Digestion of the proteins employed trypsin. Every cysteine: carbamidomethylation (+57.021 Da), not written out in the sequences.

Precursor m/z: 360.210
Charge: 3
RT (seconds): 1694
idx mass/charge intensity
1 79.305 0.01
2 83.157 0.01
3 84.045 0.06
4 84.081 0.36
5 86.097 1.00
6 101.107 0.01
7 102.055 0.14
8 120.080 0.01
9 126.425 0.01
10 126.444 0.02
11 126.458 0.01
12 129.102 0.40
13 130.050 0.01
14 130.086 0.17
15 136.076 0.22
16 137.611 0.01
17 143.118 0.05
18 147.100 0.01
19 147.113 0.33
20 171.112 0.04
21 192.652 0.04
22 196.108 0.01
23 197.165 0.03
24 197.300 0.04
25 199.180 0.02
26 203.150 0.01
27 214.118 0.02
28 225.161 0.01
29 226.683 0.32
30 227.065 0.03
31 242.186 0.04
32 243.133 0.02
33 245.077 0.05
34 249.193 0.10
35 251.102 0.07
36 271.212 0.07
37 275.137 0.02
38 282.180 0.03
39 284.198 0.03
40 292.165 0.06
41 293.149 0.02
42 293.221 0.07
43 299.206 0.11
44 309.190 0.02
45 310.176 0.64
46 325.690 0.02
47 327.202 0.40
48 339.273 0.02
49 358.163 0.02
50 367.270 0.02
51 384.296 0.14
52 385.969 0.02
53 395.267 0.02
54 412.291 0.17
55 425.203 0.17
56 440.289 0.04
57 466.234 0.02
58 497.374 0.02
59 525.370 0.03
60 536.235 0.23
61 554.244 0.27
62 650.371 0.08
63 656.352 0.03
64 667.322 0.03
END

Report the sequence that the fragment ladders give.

From precursor m/z 360.210 and charge 3+, the neutral mass comes to 1077.608 Da.

y series, read from the C-terminus, beginning at water plus a proton (19.018):
y1 147.113: +128.095 = K
y2 310.176: +163.063 = Y
y3 425.203: +115.027 = D
y4 554.244: +129.041 = E
y5 667.322: +113.078 = L/I
Intact peptide (MH+) less the final y ion: 411.29 = residues left unassigned

The b series goes from the N-terminus, and its starting value is a proton (1.007):
b2 242.186: +241.179 = a mass that would fit K + L/I
b3 299.206: +57.020 = G
b4 412.291: +113.085 = L/I
b5 525.370: +113.079 = L/I

These steps get as far as (241.179 Da)GLLEDYK, leaving the gaps open. Leu and Ile weigh the same, so both are written L.

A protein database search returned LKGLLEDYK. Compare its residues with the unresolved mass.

241.179: LK, 241.179 by calculation
The whole peptide comes to 1077.607 Da, against 1077.608 measured.

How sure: 99%
Peak annotations: immonium E-H2O 84.045 | immonium K-NH3 84.081 | immonium L/I 86.097 | immonium K 101.107 | immonium E 102.055 | y1-H2O 129.102 | y1-NH3 130.086 | immonium Y 136.076 | int(GL-CO) 143.118 | y1 147.113 | int(GL) 171.112 | b2-NH3 225.161 | int(ED-H2O) 227.065 | b2 242.186 | int(LE) 243.133 | int(ED) 245.077 | a3 271.212 | b3-NH3 282.180 | int(GLL) 284.198 | y2-H2O 292.165 | y2-NH3 293.149 | b3 299.206 | y2 310.176 | int(LED) 358.163 | a4 384.296 | b4-NH3 395.267 | b4 412.291 | y3 425.203 | b5 525.370 | y4-H2O 536.235 | y4 554.244 | y5 667.322